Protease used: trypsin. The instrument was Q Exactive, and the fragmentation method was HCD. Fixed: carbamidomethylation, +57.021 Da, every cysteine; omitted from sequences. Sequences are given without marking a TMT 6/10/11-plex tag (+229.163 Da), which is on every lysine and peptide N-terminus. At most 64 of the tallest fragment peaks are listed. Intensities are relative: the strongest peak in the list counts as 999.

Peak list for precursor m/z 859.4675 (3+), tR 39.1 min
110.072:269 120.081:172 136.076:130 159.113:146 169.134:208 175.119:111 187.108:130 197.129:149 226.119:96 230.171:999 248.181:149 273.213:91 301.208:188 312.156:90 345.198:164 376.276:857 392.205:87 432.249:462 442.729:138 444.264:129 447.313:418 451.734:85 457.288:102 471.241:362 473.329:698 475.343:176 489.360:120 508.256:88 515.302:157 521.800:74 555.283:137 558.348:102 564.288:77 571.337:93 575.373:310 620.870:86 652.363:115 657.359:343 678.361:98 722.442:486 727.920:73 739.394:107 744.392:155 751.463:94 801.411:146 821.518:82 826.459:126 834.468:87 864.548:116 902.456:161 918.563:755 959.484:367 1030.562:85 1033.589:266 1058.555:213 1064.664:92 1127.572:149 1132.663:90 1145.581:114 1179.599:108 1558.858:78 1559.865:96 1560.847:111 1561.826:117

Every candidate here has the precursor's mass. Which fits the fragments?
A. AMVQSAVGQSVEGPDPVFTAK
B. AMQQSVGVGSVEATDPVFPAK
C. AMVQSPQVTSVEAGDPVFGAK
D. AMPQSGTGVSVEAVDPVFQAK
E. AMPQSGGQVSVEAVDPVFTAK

D: AMPQSGTGVSVEAVDPVFQAK. Count the b and y ions that match: 4 for A, 6 for B, 4 for C, 17 for D and 7 for E.

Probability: 0.99
Assigned peaks:
376.28: y1
447.31: y2
575.37: y3
722.44: y4
821.52: y5
918.56: y6
1033.59: y7
1132.66: y8
301.21: b1
432.25: b2
657.36: b4
744.39: b5
801.41: b6
902.46: b7
959.48: b8
1058.56: b9
1145.58: b10
558.35: y3-NH3
1127.57: b10-H2O
273.21: a1
1030.56: a9
159.11: int. VS-CO
169.13: int. PV-CO
187.11: int. VS
197.13: int. PV
226.12: int. PQ
312.16: int. VDP
120.08: F immonium
230.17: cleaved tag